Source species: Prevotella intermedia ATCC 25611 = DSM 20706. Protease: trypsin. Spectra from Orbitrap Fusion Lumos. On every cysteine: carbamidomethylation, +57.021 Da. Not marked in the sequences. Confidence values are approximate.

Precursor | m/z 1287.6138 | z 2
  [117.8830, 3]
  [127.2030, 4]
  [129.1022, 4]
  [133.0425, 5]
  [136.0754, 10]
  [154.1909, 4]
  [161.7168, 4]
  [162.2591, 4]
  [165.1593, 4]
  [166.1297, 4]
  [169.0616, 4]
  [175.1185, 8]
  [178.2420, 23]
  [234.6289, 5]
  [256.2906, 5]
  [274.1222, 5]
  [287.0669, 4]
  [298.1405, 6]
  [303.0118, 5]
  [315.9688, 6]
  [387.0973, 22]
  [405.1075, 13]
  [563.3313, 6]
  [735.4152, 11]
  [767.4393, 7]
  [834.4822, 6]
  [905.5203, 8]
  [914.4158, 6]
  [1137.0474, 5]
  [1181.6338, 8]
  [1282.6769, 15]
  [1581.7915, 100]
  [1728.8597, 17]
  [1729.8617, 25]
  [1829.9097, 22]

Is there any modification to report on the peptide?
No, none.

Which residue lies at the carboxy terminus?
Arginine [R].

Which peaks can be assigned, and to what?
175.1185,y(1)
563.3313,y(5)
735.4152,y(7)
834.4822,y(8)
905.5203,y(9)
1181.6338,y(11)
1282.6769,y(12)
1581.7915,y(15)
1728.8597,y(16)
1829.9097,y(17)
405.1075,b(3)
387.0973,b(3)-H2O
274.1222,int CL
133.0425,immonium C(cam)
1729.8617,y(16) M+1

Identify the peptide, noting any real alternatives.
1) EDCLNLTFPSDTFEAVTAAFGIR, probability 99%